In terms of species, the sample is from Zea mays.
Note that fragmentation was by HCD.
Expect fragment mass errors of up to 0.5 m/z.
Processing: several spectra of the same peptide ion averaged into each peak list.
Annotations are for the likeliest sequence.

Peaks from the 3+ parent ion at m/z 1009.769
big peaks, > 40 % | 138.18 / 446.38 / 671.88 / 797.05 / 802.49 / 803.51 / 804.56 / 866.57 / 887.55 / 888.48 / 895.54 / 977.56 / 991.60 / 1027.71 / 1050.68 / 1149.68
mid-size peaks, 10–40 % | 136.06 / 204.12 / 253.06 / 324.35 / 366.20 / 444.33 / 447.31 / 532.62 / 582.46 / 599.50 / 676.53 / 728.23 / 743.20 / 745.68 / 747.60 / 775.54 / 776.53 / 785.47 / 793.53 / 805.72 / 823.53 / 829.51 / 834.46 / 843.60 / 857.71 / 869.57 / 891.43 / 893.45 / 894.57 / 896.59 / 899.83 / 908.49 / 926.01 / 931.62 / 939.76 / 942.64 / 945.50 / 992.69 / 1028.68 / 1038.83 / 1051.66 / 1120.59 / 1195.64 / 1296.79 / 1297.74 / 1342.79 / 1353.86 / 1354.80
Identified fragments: 887.55: y8; 1050.68: y9; 866.57: b16(2+); 1149.68: y10; 802.49: b14(2+); 888.48: y8+i; 446.38: y4; 977.56: b9; 671.88: b12(2+); 1051.66: y9+i; 1353.86: y12; 939.76: b17(2+); 793.53: b14-H2O(2+); 775.54: b7; 1354.80: y12+i; 444.33: y8(2+); 136.06: imm Y; 926.01: y25(3+); 1195.64: b11; 843.60: y15(2+); 1296.79: y11; 869.57: y8-H2O; 1342.79: b12; 745.68: b13(2+); 324.35: b3; 676.53: b6
Top hit: DHASQHVSDSMM[Oxidation]M[Oxidation]NAGFVYPENTPTTK
Probability: 0.60
Also possible: DHASQHVSDSM[Oxidation]MM[Oxidation]NAGFVYPENTPTTK (confidence 0.30); DHASQHVSDSM[Oxidation]M[Oxidation]MNAGFVYPENTPTTK (confidence 0.05)